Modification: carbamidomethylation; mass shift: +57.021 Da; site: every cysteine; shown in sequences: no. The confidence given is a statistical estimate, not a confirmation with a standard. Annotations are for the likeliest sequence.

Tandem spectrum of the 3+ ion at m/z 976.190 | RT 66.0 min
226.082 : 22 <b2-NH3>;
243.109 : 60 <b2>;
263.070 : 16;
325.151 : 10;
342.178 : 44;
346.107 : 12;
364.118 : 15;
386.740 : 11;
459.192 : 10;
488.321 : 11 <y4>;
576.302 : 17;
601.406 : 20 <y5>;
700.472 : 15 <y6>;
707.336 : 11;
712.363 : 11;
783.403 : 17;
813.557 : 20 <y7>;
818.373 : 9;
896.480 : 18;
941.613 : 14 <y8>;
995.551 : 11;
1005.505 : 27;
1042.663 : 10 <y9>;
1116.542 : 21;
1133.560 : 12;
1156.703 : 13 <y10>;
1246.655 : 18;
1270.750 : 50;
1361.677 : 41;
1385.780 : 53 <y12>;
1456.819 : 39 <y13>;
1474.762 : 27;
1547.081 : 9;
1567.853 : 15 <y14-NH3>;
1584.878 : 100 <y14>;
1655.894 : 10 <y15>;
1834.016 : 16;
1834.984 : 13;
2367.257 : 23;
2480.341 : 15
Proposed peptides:
1) NQILNQSGTAMLAQANS[Formyl]NTQLVLSLLR (prob. 40%)
2) something unlisted (prob. 60%)
Observed mass: 2925.548 Da

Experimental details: Conditions of this sample: organism: Treponema phagedenis; material: cell pellet. The sample was digested using trypsin. The instrument in this experiment was Q Exactive.